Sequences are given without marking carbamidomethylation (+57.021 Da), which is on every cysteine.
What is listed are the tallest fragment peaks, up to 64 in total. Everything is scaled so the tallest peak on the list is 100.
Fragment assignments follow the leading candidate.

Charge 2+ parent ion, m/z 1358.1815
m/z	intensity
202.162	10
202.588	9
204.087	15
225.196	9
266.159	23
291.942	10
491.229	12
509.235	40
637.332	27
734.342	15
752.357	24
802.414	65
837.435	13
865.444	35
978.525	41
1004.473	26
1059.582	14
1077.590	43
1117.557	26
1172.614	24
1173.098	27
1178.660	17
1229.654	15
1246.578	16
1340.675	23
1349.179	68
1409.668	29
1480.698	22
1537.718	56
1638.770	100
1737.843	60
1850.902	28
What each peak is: 1638.770: y17, 1349.179: precursor-H2O++, 802.414: y9, 1737.843: y18, 1537.718: y16, 1077.590: b9, 978.525: b8, 509.235: b4, 865.444: b7, 1409.668: y14, 1850.902: y19, 637.332: b5, 1004.473: y11, 1117.557: y12, 752.357: b6, 1172.614: y23++, 266.159: int HK, 1480.698: y15, 1178.660: b10, 734.342: b6-H2O, 1059.582: b9-H2O, 491.229: b4-H2O
Putative peptide: EEIHKDLLVTGAYEISDQSGGAGGLR (confidence 99%)
Theoretical neutral mass: 2714.3511 Da
Explained intensity: 85%
Bond coverage: 13 of 25
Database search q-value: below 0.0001
Precursor neutral mass: 2714.348 Da

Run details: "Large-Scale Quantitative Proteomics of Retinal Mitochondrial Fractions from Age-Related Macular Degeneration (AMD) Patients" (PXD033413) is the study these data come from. Biological source: Homo sapiens. The sample: material: retinal pigment epithelium, organelle-enriched fraction; clinical group: no AMD (Minnesota Grading System stage 1). The digesting enzyme was trypsin. Tandem mass spectra were obtained on Orbitrap Fusion Lumos.